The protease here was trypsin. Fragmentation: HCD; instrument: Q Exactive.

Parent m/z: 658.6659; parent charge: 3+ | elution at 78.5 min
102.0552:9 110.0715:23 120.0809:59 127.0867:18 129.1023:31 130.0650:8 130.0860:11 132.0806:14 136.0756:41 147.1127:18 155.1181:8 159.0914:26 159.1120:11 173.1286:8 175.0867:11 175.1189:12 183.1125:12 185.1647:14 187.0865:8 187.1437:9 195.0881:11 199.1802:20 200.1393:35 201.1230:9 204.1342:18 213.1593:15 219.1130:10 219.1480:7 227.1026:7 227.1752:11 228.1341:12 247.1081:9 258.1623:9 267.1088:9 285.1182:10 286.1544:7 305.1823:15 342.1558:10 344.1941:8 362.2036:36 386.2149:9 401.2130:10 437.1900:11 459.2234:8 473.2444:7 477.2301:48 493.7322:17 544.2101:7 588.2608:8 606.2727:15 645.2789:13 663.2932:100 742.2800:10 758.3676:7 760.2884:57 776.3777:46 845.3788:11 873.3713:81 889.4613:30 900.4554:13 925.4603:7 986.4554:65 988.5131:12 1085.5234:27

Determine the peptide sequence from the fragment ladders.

Precursor record: m/z 658.6659 | charge 3+ | neutral mass 1972.976 Da.

y series (read from the C-terminus; start 19.018, water plus a proton):
y1 147.1127: +128.0949 = K
y2 204.1342: +57.0215 = G
y3 305.1823: +101.0481 = T
y4 362.2036: +57.0213 = G
y5 477.2301: +115.0265 = a mass that would fit D
y6 606.2727: +129.0426 = E
y7 663.2932: +57.0205 = G
y8 776.3777: +113.0845 = L/I
y9 889.4613: +113.0836 = L/I
Mass difference, last y ion to MH+: 1084.52 = a gap that this step does not resolve

b ladder, read from the N-terminal end, beginning with a proton (1.007):
b2 195.0881: +194.0808 = a gap, perhaps G + H
b3 342.1558: +147.0677 = F
b5 544.2101: +202.0543 = a gap, perhaps D + S
b7 760.2884: +216.0783 = a gap, perhaps C + L/I, or D + T, or E + S
b8 873.3713: +113.0829 = L/I
b9 986.4554: +113.0841 = L/I
b10 1085.5234: +99.0680 = V

The steps fix <194.0808>F<202.0543><216.0783>LLVLLGE<115.0265>GTGK, where a mass stands for residues that they leave open. L stands for leucine or isoleucine, which have the same mass.

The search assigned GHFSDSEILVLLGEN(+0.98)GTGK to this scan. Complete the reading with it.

The gap of 194.0808 is GH, calculated 194.080.
The gap of 202.0543 is SD, calculated 202.059.
The gap of 216.0783 is SE, calculated 216.075.
The gap of 115.0265 is N(+0.98), calculated 115.027.
The whole peptide comes to 1972.974 Da, against 1972.976 measured.

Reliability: confident, 99%
What each peak is:
- imm(E), 102.0552
- imm(H), 110.0715
- imm(F), 120.0809
- y1-H2O, 129.1023
- y1-NH3, 130.0860
- y1, 147.1127
- internal LV-CO, 185.1647
- b2, 195.0881
- internal IL-CO, 199.1802
- y2, 204.1342
- internal LV, 213.1593
- internal IL, 227.1752
- y3, 305.1823
- b3, 342.1558
- y4-H2O, 344.1941
- y4, 362.2036
- b8^2+, 437.1900
- y5-H2O, 459.2234
- y5, 477.2301
- b9^2+, 493.7322
- b5, 544.2101
- y6-H2O, 588.2608
- y6, 606.2727
- y7-H2O, 645.2789
- y7, 663.2932
- b7-H2O, 742.2800
- y8-H2O, 758.3676
- b7, 760.2884
- y8, 776.3777
- a8, 845.3788
- b8, 873.3713
- y9, 889.4613
- b9, 986.4554
- b10, 1085.5234